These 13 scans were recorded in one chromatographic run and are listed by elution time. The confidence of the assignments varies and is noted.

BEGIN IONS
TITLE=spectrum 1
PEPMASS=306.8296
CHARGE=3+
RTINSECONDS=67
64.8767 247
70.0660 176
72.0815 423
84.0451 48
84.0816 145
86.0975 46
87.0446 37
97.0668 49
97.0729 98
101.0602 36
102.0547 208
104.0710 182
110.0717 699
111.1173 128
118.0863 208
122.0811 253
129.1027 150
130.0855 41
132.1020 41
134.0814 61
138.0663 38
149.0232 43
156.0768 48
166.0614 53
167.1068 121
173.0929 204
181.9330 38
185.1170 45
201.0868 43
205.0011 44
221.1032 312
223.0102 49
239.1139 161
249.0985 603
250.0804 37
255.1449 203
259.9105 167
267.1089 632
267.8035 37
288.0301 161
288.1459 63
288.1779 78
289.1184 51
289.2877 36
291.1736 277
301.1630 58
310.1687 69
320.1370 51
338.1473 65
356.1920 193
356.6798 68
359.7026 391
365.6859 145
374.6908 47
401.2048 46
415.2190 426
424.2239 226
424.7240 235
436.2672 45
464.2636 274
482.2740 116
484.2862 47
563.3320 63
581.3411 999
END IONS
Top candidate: no confident match

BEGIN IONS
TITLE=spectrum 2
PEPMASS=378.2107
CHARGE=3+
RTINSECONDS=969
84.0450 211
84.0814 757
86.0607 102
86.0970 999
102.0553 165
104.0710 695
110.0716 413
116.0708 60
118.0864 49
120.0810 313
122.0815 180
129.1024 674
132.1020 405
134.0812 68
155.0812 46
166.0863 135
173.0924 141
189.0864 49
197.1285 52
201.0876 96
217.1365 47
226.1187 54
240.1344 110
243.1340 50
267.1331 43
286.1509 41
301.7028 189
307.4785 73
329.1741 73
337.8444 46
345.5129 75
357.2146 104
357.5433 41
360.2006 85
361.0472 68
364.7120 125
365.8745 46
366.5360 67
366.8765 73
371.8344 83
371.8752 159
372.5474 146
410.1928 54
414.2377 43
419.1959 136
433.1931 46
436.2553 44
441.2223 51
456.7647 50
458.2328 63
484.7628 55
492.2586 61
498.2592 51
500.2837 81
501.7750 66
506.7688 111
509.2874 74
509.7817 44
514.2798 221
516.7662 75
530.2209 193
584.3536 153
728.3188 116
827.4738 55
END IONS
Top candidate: unassigned

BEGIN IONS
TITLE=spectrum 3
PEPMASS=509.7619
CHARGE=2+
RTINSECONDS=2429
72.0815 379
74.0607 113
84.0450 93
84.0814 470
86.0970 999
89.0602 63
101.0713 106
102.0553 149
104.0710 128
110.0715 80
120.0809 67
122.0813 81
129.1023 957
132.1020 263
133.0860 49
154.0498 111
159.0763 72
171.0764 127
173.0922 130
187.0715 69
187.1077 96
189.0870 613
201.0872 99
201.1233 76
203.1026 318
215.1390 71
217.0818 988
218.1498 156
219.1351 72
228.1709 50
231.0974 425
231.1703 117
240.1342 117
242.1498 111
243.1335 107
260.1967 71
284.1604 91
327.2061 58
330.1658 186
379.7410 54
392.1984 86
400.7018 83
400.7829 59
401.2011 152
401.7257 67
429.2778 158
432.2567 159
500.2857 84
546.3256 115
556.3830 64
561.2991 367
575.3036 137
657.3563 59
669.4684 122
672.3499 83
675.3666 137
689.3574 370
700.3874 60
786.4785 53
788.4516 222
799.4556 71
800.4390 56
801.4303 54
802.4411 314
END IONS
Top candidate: SELQESRGL
Reliability: fairly high
Peak identities: {"immonium E-H2O": 84.05, "immonium L/I": 86.10, "immonium Q": 101.07, "immonium E": 102.06, "y(1)+": 132.10, "a(2)+": 189.09, "b(2)+": 217.08, "b(3)+": 330.17, "y(7)++": 401.73, "y(4)+": 432.26, "y(5)+": 561.30, "y(6)+": 689.36, "y(7)+": 802.44}

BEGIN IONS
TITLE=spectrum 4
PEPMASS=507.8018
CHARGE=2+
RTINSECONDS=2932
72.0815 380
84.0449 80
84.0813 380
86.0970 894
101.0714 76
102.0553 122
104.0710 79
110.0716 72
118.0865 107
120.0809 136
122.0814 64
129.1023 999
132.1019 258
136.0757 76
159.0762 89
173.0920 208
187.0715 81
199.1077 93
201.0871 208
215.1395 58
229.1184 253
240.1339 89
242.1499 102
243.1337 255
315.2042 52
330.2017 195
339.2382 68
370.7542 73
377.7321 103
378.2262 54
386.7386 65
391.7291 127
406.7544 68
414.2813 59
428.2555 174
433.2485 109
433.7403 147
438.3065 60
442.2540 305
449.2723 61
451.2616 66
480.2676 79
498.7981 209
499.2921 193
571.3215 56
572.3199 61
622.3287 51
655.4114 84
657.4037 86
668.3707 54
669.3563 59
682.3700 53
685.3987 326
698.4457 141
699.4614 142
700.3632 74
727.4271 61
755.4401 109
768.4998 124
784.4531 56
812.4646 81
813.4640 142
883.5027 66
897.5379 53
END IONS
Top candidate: KERASLPTL
Reliability: medium
Peak identities: {"immonium E-H2O": 84.04, "immonium K-NH3": 84.08, "immonium L/I": 86.10, "immonium E": 102.06, "y(1)+": 132.10, "y(2)-H2O+": 215.14, "b(2)-H2O+": 240.13, "y(3)+": 330.20, "b(7)++": 391.73, "b(8)-H2O++": 433.25, "b(8)-NH3++": 433.74, "b(8)++": 442.25, "prec-H2O++": 498.80, "prec-NH3++": 499.29, "b(5)+": 572.32, "a(6)+": 657.40, "b(6)-NH3+": 668.37, "b(6)+": 685.40, "b(8)+": 883.50}

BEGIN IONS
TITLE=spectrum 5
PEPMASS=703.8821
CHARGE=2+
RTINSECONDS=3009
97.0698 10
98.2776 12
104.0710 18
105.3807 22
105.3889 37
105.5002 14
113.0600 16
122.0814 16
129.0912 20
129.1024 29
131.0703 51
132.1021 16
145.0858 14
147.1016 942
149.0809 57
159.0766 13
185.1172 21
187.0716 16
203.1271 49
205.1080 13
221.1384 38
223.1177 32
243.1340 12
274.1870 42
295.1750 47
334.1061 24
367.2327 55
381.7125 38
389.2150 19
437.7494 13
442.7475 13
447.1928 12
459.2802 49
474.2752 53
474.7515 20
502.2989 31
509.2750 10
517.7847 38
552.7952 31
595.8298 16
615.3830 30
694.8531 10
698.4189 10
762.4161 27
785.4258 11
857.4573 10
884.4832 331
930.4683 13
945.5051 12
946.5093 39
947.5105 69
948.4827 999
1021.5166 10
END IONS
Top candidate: unidentified

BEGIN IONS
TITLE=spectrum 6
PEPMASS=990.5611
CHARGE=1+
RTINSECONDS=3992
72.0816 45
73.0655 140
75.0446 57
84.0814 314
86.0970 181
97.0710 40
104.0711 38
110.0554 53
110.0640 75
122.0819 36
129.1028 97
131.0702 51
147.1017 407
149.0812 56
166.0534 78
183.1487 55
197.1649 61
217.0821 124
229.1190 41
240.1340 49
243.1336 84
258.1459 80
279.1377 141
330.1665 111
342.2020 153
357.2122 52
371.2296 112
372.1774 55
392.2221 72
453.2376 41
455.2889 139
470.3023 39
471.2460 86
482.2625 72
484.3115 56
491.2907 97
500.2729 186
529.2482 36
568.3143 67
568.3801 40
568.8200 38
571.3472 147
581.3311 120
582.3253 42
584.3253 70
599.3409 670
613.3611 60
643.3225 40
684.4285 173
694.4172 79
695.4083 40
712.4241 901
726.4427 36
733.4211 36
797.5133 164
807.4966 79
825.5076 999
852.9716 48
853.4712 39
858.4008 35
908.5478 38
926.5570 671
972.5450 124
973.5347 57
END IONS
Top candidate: KELEVLLM[Oxidation]
Reliability: fairly high
Peak identities: {"immonium V": 72.08, "immonium K-NH3": 84.08, "immonium L/I": 86.10, "y(1)+": 166.05, "internal-EV": 229.12, "internal-EL": 243.13, "b(2)+": 258.15, "y(2)+": 279.14, "internal-LEV": 342.20, "b(3)+": 371.23, "internal-ELE": 372.18, "y(3)+": 392.22, "internal-LEVL": 455.29, "internal-ELEV": 471.25, "b(4)-H2O+": 482.26, "y(4)+": 491.29, "b(4)+": 500.27, "a(5)+": 571.35, "b(5)-H2O+": 581.33, "b(5)+": 599.34, "a(6)+": 684.43, "b(6)-H2O+": 694.42, "b(6)+": 712.42, "y(6)+": 733.42, "a(7)+": 797.51, "b(7)-H2O+": 807.50, "b(7)+": 825.51, "prec-CH4SO+": 926.56, "prec-H2O+": 972.55, "prec-NH3+": 973.53}

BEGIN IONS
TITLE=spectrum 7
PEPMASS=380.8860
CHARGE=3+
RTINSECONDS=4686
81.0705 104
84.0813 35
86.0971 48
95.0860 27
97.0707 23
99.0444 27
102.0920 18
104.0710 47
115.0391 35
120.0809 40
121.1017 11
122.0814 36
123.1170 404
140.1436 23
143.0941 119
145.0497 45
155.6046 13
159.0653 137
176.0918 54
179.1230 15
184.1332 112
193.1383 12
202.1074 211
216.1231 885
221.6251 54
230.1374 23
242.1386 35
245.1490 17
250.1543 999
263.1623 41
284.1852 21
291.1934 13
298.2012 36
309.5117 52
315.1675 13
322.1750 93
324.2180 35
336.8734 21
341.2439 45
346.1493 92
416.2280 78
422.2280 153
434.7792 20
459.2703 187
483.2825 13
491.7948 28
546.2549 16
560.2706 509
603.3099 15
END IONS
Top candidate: unassigned

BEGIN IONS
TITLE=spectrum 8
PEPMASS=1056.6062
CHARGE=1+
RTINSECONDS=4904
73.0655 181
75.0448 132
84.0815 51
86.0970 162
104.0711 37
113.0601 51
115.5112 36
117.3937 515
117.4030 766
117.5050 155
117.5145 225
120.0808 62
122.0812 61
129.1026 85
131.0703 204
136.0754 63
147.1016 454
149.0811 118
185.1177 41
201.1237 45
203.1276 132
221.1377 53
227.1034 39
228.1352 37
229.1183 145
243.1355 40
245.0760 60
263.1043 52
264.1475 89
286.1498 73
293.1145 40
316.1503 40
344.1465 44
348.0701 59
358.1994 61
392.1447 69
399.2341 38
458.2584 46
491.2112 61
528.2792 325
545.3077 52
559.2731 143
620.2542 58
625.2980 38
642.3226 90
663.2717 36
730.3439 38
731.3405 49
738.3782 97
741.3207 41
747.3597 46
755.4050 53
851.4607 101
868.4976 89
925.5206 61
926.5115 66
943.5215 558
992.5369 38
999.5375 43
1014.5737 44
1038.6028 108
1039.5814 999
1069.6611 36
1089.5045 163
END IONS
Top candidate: RELENLIGI
Reliability: fairly high
Peak identities: {"immonium L/I": 86.10, "b(2)+": 286.15, "b(3)+": 399.23, "b(4)+": 528.28, "b(5)-NH3+": 625.30, "b(5)+": 642.32, "b(6)-NH3+": 738.38, "b(6)+": 755.41, "b(7)-NH3+": 851.46, "b(7)+": 868.50, "b(8)+": 925.52, "prec-H2O+": 1038.60, "prec-NH3+": 1039.58}

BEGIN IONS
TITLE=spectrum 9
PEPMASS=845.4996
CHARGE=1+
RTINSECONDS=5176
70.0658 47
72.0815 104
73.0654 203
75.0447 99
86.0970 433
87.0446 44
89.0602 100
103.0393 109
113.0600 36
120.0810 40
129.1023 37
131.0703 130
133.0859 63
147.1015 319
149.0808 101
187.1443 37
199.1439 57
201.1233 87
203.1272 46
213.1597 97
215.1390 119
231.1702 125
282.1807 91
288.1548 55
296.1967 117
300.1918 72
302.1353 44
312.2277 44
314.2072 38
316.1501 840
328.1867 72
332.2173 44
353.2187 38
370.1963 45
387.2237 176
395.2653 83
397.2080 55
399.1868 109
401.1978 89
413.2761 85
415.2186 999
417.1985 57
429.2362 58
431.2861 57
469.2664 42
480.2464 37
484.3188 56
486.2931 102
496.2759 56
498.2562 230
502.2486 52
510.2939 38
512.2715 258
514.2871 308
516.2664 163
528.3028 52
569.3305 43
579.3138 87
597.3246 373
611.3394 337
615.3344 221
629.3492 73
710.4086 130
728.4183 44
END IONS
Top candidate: SDIVVTLV
Reliability: fairly high
Peak identities: {"immonium V": 72.08, "immonium L/I": 86.10, "internal-TL-CO": 187.14, "internal-VV": 199.14, "internal-VT": 201.12, "y(2)-H2O+": 213.16, "internal-TL": 215.14, "y(2)+": 231.17, "internal-VVT-H2O": 282.18, "a(3)+": 288.15, "internal-VVT": 300.19, "internal-IVV": 312.23, "y(3)-H2O+": 314.21, "b(3)+": 316.15, "internal-DIV": 328.19, "y(3)+": 332.22, "a(4)+": 387.22, "b(4)-H2O+": 397.21, "y(4)-H2O+": 413.28, "b(4)+": 415.22, "y(4)+": 431.29, "a(5)+": 486.29, "b(5)-H2O+": 496.28, "b(5)+": 514.29, "b(6)-H2O+": 597.32, "b(6)+": 615.33, "b(7)-H2O+": 710.41, "b(7)+": 728.42}

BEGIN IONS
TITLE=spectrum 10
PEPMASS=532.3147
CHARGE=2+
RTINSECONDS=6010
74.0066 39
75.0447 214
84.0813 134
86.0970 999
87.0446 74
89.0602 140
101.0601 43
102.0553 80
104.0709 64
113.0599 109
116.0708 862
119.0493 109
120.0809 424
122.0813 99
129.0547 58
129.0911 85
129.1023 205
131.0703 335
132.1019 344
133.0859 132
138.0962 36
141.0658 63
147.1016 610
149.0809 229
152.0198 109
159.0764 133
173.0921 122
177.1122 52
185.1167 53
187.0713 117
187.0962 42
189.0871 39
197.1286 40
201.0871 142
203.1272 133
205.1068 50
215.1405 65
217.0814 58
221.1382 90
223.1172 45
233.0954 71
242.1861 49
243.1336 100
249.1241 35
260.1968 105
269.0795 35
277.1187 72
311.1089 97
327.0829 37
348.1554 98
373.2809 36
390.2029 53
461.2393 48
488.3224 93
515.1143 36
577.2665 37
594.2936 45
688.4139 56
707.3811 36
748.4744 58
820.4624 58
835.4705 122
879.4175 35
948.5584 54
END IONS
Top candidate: AEFLKVFIP
Reliability: low
Alternative assignments: AEFLKVFLP, low
Peak identities (top candidate): {"immonium K-NH3": 84.08, "immonium L/I": 86.10, "immonium E": 102.06, "y(1)+": 116.07, "immonium F": 120.08, "a(2)+": 173.09, "b(2)+": 201.09, "b(3)+": 348.16, "internal-EFL": 390.20, "b(4)+": 461.24, "internal-FLKV": 488.32, "b(7)+": 835.47, "b(8)+": 948.56}

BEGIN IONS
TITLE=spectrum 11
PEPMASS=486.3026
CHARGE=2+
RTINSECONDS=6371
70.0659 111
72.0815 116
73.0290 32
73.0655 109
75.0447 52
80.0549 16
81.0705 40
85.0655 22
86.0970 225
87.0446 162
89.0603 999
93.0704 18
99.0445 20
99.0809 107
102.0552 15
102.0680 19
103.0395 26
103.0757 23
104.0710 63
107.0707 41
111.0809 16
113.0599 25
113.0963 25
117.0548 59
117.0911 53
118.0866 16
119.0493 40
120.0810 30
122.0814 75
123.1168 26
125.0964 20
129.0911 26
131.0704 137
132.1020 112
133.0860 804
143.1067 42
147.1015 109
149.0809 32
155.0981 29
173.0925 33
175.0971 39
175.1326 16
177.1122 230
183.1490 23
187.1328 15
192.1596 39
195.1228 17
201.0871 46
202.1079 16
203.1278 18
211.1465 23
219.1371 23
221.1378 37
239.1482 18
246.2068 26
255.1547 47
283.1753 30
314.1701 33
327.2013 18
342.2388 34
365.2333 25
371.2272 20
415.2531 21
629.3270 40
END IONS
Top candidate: none found

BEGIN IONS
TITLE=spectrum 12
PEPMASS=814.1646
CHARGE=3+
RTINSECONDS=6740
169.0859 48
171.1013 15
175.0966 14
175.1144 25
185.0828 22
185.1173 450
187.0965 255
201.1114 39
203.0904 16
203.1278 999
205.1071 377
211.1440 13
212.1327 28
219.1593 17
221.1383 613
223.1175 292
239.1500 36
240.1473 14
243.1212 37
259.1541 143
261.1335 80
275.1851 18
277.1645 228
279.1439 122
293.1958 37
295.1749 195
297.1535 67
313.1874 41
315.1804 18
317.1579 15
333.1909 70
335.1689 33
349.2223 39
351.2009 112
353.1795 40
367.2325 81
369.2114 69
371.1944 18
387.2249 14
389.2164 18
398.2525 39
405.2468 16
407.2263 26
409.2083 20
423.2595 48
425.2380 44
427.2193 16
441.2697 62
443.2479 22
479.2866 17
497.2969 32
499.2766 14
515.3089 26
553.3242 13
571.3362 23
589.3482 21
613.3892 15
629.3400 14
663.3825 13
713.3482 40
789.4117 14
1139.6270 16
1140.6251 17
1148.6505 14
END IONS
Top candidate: not identified

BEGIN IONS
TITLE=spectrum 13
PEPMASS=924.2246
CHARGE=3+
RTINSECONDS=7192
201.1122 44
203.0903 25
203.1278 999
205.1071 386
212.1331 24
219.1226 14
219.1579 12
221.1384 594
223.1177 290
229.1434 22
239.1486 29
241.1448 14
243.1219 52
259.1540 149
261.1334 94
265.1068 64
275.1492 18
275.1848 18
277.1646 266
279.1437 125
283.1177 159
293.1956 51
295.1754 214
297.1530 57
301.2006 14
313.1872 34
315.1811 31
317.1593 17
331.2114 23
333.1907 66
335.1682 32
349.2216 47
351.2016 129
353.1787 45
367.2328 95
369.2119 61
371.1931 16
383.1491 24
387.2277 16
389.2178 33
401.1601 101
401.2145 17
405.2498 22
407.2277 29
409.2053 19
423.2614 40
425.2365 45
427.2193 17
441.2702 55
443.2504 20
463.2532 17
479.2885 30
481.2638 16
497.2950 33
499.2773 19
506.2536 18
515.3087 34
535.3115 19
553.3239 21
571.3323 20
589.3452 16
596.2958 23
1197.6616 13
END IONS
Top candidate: unknown

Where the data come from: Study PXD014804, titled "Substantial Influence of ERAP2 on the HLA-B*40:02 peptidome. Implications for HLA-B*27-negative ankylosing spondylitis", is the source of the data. Biological source: Homo sapiens. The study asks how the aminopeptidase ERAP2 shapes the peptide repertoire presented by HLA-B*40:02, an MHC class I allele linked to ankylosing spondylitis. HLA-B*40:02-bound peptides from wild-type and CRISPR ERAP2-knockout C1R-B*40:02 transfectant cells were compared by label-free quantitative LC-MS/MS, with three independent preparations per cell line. Sample conditions: strain: HMy2.C1R transfected with HLA-B*40:02; material: B lymphoblastoid cells; extract: HLA class I-bound peptides (W6/32 immunoaffinity, acid elution). The peptides were analyzed without enzymatic digestion. Note that the data were acquired on Q Exactive with HCD fragmentation.